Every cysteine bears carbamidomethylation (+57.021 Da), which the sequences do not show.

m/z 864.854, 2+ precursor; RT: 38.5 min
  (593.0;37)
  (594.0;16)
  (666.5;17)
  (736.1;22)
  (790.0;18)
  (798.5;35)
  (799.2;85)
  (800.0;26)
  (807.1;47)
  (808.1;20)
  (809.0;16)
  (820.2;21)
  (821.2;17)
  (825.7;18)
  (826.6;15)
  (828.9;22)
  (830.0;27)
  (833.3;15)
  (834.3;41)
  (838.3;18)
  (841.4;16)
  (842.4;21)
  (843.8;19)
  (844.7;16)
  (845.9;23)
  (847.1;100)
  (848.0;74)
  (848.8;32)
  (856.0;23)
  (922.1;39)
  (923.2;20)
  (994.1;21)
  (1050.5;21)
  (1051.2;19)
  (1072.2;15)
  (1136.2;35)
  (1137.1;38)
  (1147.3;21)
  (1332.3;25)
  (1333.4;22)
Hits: unknown

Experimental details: Proteolytic enzyme: trypsin. The experiment used CID for fragmentation. Fragment m/z values are accurate only to about 0.5.